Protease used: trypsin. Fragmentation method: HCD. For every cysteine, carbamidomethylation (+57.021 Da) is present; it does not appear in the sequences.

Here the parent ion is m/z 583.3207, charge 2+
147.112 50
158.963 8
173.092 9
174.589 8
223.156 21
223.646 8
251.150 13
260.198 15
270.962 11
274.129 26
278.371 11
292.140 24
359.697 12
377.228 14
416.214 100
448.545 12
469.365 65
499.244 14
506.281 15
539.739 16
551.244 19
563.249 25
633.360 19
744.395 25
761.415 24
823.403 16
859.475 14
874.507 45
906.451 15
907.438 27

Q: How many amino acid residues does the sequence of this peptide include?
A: Length: 11 residues.

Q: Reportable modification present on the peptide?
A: No.

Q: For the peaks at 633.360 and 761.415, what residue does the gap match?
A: A difference of 128.055 is observed; it matches glutamine (Q), residue mass 128.059.

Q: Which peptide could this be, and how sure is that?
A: GPHIQSTGQIK (high, 99%)

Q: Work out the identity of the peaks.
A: 147.112 = y1; 874.507 = y8; 274.129 = b3-H2O; 744.395 = y7-NH3; 761.415 = y7; 292.140 = b3; 633.360 = y6; 906.451 = b9; 260.198 = y2; 506.281 = y9(2+)